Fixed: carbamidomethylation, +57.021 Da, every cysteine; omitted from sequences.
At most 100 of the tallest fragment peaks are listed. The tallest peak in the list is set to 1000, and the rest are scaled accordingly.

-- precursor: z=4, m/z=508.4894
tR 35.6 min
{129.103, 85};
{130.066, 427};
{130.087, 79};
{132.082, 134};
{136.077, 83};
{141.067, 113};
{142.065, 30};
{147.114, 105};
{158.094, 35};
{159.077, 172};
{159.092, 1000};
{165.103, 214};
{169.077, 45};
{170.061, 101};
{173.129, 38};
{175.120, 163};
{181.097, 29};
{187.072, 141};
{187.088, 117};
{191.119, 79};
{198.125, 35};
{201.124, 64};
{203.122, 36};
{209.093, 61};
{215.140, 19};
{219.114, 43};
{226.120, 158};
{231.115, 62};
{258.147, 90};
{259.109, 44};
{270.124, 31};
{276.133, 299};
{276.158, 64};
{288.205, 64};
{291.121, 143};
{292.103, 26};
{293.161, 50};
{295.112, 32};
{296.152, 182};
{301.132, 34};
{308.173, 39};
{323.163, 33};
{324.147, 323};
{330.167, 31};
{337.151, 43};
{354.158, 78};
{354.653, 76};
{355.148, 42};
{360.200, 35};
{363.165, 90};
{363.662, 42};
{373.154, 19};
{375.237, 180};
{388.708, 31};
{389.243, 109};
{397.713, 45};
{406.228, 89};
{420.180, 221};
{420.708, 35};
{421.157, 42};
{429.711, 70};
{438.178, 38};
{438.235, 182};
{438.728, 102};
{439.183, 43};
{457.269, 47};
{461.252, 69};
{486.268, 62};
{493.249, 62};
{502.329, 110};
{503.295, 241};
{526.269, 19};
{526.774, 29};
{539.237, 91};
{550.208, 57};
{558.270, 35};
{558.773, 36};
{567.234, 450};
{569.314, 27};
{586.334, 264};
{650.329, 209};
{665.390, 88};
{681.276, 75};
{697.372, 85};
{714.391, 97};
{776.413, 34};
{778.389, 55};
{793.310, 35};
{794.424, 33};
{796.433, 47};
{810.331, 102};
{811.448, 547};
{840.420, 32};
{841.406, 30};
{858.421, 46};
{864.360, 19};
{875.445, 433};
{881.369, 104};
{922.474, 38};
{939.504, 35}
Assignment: HWNEWGAFQPQM[Oxidation]QSLR
P(correct): 99%
Elemental formula: C91H127N27O25S
Explained intensity: 52%
Bond coverage: 11 of 15
From protein: Beta-crystallin B1 (CRYBB1, P53674)
Protein positions: 215-230
Taxon: Homo sapiens
Residues whose order the peaks leave open: H1-W2, N3-E4, W5-G6, F8-Q9
Explained peaks: 159.092 -> immonium W, 811.448 -> y7-64, 567.234 -> b4, 875.445 -> y7, 324.147 -> b2, 276.133 -> int(GAF), 586.334 -> y5-64, 503.295 -> y4, 420.180 -> b3-18, 650.329 -> y5, 296.152 -> a2, 375.237 -> y3, 175.120 -> y1, 881.369 -> b7, 810.331 -> b6, 714.391 -> y6-64, 539.237 -> a4, 429.711 -> y7-17^2+, 288.205 -> y2, 493.249 -> y8-18^2+, 486.268 -> y4-17, 550.208 -> b4-17, 778.389 -> y6, 858.421 -> y7-17, 939.504 -> y8-64, 158.094 -> y1-17, 793.310 -> b6-17, 373.154 -> int(EWG)

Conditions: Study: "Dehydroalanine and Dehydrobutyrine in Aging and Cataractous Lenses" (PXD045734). Taxonomy: Homo sapiens. Conditions of this sample: material: lens fiber cells; extract: urea-insoluble fraction. Enzyme: trypsin. Mass spectrometer: Q Exactive. Fragmentation method: HCD.